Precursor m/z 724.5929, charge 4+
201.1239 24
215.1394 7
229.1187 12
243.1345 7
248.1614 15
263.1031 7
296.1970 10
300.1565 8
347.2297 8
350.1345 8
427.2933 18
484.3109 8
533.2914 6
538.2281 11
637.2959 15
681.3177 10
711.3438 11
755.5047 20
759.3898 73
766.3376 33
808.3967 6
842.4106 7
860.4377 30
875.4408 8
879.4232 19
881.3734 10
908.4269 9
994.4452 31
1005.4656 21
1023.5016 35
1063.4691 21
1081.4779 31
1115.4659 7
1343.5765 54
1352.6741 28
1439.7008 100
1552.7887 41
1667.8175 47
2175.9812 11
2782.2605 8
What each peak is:
m/z 248.1614: y2 +TK
m/z 347.2297: y3 +V
m/z 533.2914: y5 +GE
m/z 759.3898: y7 +PE
m/z 860.4377: y8 +T
m/z 1023.5016: y9 +Y
m/z 1352.6741: y12 +GSK(cam)
m/z 1439.7008: y13 +S
m/z 1552.7887: y14 +I
m/z 1667.8175: y15 +D
m/z 2782.2605: y25
m/z 229.1187: b2 +ID
m/z 538.2281: b5 +GDH
m/z 637.2959: b6 +V
m/z 766.3376: b7 +E
m/z 879.4232: b8 +L
m/z 994.4452: b9 +D
m/z 1081.4779: b10 +S
m/z 1343.5765: b12 +FD
m/z 711.3438: y13-H2O^2
m/z 1063.4691: b10-H2O
m/z 201.1239: a2
m/z 215.1394: internal-EL-CO
m/z 243.1345: internal-EL
m/z 263.1031: internal-FD
m/z 350.1345: internal-DSF
Peptide: IDGDHVELDSFDISGSK(cam)YTPEGEVTK, 70%; none of these, 30%
Observed mass: 2894.342 Da

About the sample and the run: Organism(s): Danio rerio. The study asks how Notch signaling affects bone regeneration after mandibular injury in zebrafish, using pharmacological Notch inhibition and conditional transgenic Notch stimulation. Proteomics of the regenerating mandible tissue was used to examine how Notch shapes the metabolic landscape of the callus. Digestion of the proteins employed trypsin. Spectra were acquired on Q Exactive HF. Fragment peaks have been charge-reduced to 1+ wherever their charge could be determined.